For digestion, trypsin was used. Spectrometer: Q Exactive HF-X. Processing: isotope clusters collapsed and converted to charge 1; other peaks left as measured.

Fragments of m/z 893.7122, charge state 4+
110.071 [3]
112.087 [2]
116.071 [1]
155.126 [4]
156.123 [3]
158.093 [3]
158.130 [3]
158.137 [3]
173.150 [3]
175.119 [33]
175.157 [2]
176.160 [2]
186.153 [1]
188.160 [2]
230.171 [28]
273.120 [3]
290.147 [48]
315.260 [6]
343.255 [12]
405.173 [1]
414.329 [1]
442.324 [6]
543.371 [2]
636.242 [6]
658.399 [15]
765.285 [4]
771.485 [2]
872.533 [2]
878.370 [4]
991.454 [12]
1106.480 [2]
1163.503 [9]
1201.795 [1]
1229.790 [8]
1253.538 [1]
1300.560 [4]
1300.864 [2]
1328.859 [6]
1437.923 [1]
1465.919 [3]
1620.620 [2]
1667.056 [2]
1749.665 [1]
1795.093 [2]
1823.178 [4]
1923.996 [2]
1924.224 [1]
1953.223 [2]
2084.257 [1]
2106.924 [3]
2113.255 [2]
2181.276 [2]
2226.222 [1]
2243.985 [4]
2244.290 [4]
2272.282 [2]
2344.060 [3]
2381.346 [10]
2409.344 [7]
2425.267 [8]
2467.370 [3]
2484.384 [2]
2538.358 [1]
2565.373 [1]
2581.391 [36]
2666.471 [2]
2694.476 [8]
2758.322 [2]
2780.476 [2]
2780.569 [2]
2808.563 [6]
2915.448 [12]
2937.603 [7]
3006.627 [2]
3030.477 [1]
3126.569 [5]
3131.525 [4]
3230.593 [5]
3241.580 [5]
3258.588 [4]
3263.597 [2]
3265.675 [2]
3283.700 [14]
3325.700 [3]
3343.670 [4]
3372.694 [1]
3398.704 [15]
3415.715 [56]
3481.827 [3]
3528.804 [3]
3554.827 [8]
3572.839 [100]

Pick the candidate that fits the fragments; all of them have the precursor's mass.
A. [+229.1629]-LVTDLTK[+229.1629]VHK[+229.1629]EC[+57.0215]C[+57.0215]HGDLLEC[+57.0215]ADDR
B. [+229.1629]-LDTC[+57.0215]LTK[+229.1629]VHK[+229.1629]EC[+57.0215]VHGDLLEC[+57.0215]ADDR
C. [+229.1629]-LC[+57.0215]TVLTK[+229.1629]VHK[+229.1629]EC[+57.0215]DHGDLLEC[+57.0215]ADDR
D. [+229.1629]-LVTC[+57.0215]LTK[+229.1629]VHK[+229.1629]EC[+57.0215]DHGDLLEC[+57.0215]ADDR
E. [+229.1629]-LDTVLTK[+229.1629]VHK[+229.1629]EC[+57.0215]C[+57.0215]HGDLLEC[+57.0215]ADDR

A - [+229.1629]-LVTDLTK[+229.1629]VHK[+229.1629]EC[+57.0215]C[+57.0215]HGDLLEC[+57.0215]ADDR.

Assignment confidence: 99%
Matched peaks: 110.071 imm(H), 112.087 imm(R-NH3), 158.093 y1-NH3, 175.119 y1, 230.171 cleaved tag, 273.120 y2-NH3, 290.147 y2, 315.260 a1, 343.255 b1, 405.173 y3, 414.329 a2, 442.324 b2, 543.371 b3, 636.242 y5, 658.399 b4, 765.285 y6, 771.485 b5, 872.533 b6, 878.370 y7, 991.454 y8, 1106.480 y9, 1163.503 y10, 1201.795 a7, 1229.790 b7, 1300.560 y11, 1300.864 a8, 1328.859 b8, 1437.923 a9, 1465.919 b9, 1620.620 y13, 1749.665 y14, 1823.178 b10, 2106.924 y15, 2243.985 y16, 2244.290 a13, 2272.282 b13, 2381.346 a14, 2409.344 b14, 2581.391 b16, 2666.471 a17, 2694.476 b17, 3265.675 b22-NH3